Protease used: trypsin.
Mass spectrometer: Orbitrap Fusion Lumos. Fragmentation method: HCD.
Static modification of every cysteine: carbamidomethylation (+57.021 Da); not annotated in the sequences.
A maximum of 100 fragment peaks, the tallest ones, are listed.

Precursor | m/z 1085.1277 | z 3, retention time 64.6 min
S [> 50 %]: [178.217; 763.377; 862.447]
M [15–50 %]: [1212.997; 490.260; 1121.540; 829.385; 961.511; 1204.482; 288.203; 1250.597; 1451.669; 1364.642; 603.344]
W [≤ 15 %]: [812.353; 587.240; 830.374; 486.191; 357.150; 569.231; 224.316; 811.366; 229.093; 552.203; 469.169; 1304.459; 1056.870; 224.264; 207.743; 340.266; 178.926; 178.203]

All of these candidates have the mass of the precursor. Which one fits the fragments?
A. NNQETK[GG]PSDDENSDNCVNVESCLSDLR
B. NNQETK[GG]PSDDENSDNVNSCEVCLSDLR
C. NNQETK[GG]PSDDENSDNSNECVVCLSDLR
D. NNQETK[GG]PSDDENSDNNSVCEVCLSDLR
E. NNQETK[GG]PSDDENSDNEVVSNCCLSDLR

It is C, NNQETK[GG]PSDDENSDNSNECVVCLSDLR. Counting the matched b and y ions gives 11 for A, 12 for B, 16 for C, 13 for D and 11 for E.

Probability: 99%
Fragment annotation: 288.203 y2, 490.260 y4, 603.344 y5, 763.377 y6, 862.447 y7, 961.511 y8, 1121.540 y9, 1250.597 y10, 1364.642 y11, 1451.669 y12, 1212.997 y21^2, 229.093 b2, 357.150 b3, 486.191 b4, 587.240 b5, 829.385 b6, 1204.482 y21-17^2, 469.169 b4-17, 569.231 b5-18, 811.366 b6-18, 812.353 b6-17